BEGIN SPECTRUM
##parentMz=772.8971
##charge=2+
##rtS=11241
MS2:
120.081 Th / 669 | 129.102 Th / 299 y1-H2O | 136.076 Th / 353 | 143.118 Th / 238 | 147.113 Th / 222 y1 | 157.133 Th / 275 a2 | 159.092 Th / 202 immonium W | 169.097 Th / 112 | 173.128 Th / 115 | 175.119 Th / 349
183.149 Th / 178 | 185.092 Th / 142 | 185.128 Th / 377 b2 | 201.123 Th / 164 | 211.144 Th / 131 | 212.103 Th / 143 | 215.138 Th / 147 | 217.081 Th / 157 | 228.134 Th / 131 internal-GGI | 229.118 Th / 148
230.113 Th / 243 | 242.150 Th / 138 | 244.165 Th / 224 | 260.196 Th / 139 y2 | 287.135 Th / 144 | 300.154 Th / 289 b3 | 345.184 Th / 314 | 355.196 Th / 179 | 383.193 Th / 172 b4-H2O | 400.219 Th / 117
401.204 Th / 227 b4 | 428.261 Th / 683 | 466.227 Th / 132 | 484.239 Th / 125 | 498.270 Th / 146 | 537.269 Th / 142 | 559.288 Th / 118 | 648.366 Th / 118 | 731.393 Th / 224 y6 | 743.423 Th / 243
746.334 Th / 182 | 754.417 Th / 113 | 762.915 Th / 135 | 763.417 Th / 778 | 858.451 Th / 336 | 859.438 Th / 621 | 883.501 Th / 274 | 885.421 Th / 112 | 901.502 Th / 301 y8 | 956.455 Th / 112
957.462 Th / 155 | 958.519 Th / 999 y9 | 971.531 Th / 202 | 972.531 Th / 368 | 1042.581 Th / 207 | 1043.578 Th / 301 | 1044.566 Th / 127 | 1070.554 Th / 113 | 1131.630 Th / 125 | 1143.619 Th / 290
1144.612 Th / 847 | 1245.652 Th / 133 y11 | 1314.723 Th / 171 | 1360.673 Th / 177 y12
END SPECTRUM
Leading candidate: IADTWGGINLEDIK
Reliability: 90%
Modified residues: none
Formula: C69H109N17O23
Theoretical neutral mass: 1543.7882 Da
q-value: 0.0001

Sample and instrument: Sample details: organism: Synechococcus; treatment: cyanophage infection. The digest was prepared with trypsin. Instrument = Q Exactive; fragmentation = HCD.